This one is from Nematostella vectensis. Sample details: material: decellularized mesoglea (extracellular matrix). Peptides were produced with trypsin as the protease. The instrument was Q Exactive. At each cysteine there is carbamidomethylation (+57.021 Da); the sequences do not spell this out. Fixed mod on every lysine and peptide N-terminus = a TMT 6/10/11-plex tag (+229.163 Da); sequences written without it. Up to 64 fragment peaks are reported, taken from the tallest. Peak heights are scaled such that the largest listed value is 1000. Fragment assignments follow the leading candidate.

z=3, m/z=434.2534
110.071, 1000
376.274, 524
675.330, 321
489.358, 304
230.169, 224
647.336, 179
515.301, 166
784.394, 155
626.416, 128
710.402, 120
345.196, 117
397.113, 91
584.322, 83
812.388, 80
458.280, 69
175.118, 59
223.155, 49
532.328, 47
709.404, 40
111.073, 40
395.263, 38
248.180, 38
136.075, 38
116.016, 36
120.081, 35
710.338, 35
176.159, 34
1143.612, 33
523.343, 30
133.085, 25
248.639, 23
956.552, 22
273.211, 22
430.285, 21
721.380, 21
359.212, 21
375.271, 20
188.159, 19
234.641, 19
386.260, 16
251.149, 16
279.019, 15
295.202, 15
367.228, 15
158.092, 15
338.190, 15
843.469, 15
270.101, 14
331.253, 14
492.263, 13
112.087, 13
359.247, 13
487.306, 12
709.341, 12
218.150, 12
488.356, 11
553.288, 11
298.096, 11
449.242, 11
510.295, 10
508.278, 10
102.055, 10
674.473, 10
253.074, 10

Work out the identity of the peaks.
- 376.274: y1 +K
- 489.358: y2 +I
- 626.416: y3 +H
- 843.469: y5 +GC
- 956.552: y6 +L
- 345.196: b1 +D
- 458.280: b2 +L
- 515.301: b3 +G
- 675.330: b4 +C
- 812.388: b5 +H
- 359.247: y1-NH3
- 430.285: a2
- 487.306: a3
- 647.336: a4
- 784.394: a5
- 223.155: int(HI-CO)
- 251.149: int(HI)
- 270.101: int(CH-CO)
- 298.096: int(CH)
- 110.071: imm. H
- 230.169: cleaved tag
- 111.073: imm. H isotope

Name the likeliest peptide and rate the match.
DLGCHIK
Certainty: 99%
Runners-up: n/a

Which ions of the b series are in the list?
b1, b2, b3, b4 and b5.

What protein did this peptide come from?
FAD-dependent oxidoreductase domain-containing protein 1 (NEMVEDRAFT_v1g195930, A7T8B3), residues 104 to 110.

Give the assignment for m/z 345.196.
The ion observed at m/z 345.196 is b1. It represents the first residue (D), charge 1+.